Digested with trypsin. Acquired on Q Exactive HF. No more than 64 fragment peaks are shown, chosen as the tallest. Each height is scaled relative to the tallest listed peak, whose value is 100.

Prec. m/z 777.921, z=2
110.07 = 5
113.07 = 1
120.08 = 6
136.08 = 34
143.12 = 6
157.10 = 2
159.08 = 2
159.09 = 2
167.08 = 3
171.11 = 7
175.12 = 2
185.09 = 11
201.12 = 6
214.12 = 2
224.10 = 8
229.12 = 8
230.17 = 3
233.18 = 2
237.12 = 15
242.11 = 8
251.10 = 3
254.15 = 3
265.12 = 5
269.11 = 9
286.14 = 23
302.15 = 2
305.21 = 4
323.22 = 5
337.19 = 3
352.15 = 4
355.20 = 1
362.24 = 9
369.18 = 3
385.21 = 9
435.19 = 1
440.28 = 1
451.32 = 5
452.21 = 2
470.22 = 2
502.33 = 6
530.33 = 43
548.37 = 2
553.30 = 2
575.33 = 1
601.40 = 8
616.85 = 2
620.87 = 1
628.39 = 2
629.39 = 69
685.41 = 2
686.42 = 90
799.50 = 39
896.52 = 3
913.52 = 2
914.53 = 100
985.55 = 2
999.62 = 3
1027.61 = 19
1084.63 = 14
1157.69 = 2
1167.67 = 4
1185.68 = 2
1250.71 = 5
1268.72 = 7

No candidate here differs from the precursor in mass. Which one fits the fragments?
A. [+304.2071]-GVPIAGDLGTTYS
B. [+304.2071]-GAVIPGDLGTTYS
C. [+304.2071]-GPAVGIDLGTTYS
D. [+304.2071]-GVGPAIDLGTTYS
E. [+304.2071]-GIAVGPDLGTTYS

Answer: C, [+304.2071]-GPAVGIDLGTTYS. Matches (b and y ions) = 7 for A, 7 for B, 10 for C, 8 for D and 7 for E.

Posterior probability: 99%
Peak labels: 136.08 -> imm(Y) | 143.12 -> AV-CO internal | 157.10 -> VG internal | 159.08 -> GT internal | 171.11 -> AV internal | 201.12 -> ID-CO internal | 229.12 -> ID internal | 237.12 -> TY-CO internal | 251.10 -> y_2-H2O | 265.12 -> TY internal | 269.11 -> y_2 | 286.14 -> GID internal | 305.21 -> tag ion | 352.15 -> y_3-H2O | 362.24 -> b_1 | 385.21 -> VGID internal | 502.33 -> a_3 | 530.33 -> b_3 | 553.30 -> PAVGID internal | 601.40 -> a_4 | 629.39 -> b_4 | 686.42 -> b_5 | 799.50 -> b_6 | 896.52 -> b_7-H2O | 914.53 -> b_7 | 999.62 -> a_8 | 1027.61 -> b_8 | 1084.63 -> b_9 | 1157.69 -> a_10 | 1167.67 -> b_10-H2O | 1185.68 -> b_10 | 1268.72 -> b_11-H2O